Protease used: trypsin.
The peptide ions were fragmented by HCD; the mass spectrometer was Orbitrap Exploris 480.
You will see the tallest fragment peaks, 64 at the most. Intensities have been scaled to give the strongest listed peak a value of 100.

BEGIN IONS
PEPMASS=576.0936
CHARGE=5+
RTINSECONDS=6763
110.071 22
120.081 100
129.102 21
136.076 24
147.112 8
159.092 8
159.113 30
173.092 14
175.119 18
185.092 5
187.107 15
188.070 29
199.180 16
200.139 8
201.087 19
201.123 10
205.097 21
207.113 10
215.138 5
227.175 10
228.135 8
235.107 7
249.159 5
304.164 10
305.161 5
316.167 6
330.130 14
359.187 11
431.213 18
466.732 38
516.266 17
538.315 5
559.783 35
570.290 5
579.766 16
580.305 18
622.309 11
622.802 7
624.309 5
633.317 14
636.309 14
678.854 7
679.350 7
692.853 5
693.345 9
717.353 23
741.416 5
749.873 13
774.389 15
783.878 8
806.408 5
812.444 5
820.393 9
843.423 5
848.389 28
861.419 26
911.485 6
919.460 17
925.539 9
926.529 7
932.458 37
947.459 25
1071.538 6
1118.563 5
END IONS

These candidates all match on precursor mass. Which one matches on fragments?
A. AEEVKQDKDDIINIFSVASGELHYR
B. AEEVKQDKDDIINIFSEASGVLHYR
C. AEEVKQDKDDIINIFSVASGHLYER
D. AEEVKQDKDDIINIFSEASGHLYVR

Answer: C

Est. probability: 0.99
Explained peaks: imm(H) (110.071), imm(F) (120.081), imm(Y) (136.076), int SV-28 (159.113), a2 (173.092), y1 (175.119), int SV (187.107), int II-28 (199.180), int IN-28 (200.139), b2 (201.087), int FS-28 (207.113), int II (227.175), int IN (228.135), int FS (235.107), y2 (304.164), b3 (330.130), y5^2+ (359.187), y7^2+ (431.213), y8^2+ (466.732), y9^2+ (516.266), y10^2+ (559.783), b10^2+ (579.766), y4 (580.305), y11-18^2+ (624.309), y11^2+ (633.317), b11^2+ (636.309), b12^2+ (692.853), b13^2+ (749.873), y6 (774.389), b14^2+ (806.408), y7 (861.419), y8 (932.458), b20-18^2+ (1071.538), y10 (1118.563)